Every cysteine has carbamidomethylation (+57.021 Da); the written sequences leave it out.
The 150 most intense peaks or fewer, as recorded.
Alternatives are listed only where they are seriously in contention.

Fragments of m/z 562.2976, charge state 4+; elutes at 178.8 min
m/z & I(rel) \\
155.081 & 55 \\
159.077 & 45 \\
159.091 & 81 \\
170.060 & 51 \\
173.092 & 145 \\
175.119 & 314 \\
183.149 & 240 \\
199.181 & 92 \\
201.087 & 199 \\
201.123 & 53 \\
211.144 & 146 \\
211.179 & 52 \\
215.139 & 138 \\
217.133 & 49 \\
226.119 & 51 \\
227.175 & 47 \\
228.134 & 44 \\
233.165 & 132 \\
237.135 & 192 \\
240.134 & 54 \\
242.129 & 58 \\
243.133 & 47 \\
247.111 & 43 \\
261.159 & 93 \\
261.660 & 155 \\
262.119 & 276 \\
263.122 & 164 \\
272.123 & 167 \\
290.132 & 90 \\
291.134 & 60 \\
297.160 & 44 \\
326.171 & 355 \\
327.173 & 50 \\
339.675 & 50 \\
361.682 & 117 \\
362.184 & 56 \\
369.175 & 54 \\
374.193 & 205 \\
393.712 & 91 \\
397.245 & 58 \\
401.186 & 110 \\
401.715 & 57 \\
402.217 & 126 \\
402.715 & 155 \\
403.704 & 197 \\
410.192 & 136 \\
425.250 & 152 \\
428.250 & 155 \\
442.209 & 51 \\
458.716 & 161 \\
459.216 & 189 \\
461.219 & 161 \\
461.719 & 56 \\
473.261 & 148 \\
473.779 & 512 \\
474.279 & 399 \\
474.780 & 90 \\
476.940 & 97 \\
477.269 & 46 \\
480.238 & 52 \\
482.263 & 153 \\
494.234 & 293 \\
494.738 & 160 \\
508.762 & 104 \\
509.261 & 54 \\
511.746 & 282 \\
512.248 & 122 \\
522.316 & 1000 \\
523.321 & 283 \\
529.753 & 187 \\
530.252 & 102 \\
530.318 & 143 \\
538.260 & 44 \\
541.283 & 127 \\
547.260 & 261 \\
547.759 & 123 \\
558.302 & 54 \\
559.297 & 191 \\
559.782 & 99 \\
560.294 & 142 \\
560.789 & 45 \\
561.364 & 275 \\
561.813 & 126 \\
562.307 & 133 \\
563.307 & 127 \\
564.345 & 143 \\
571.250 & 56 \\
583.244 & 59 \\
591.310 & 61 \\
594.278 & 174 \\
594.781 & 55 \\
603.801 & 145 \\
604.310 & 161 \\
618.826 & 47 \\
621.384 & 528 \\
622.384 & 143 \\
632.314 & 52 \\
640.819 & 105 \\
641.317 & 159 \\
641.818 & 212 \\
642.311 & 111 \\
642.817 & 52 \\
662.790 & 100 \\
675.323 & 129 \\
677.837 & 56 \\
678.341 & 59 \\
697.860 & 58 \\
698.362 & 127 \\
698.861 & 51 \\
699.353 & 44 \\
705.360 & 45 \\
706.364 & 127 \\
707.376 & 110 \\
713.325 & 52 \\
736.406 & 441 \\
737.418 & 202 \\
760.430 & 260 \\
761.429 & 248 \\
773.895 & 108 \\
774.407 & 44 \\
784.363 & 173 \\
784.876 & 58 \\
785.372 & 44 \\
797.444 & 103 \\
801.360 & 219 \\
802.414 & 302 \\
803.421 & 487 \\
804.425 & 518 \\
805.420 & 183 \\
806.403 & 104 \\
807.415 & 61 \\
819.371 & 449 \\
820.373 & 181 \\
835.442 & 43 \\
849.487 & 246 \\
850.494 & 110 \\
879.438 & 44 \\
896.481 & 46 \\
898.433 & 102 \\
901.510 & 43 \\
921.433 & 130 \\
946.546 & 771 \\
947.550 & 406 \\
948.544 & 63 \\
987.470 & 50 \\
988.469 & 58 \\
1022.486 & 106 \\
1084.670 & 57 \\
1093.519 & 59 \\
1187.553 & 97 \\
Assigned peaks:
y1 +R	175.12
y4 +PHI	522.32
y4++	261.66
y5 +V	621.38
y6 +D	736.41
y7 +L	849.49
y7++	425.25
y8 +P	946.55
y8++	473.78
y9++ +L	530.32
b2 +VH	237.14
b3 +H	374.19
b4 +V	473.26
b6 +SD	675.32
b8 +SG	819.37
b8++	410.19
b9++ +P	458.72
b10 +A	987.47
b10++	494.23
b11++ +A	529.75
b12 +E	1187.55
b12++	594.28
b14++ +LP	699.35
y16-NH3++	835.44
b8-H2O	801.36
b8-H2O++	401.19
b13-H2O++	641.82
int(GP)	155.08
int(AE-CO)	173.09
int(LP-CO)	183.15
int(AE)	201.09
int(LP)	211.14
int(EL-CO)	215.14
int(GPA)	226.12
int(PAA)	240.13
int(EL)	243.13
int(AAE)	272.12
int(PLD)	326.17
int(PAAE)	369.18
int(PAAEL)	482.26
int(PLD) 13C	327.17
y8++ 13C	474.28
y8++ 13C2	474.78
b10++ 13C	494.74
y4 13C	523.32
b11++ 13C	530.25
b12++ 13C	594.78
y5 13C	622.38
b8 13C	820.37
y7 13C	850.49
y8 13C	947.55
y8 13C2	948.54
b10 13C	988.47
Proposed peptides:
1. VHHVSDSGPAAELPLDVPHIR (confidence 99%)
Elemental formula: C99H156N30O30
Error: +0.4 ppm
Neutral mass: 2245.161 Da

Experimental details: The sample originates from Homo sapiens. The sample: material: peripheral blood mononuclear cell nuclear extract; treatment: none (nuclear proteome); extract: nuclear extract, FASP digest; method: label-free, SAX fractionation; fraction: SAX pH 11. These are HCD spectra.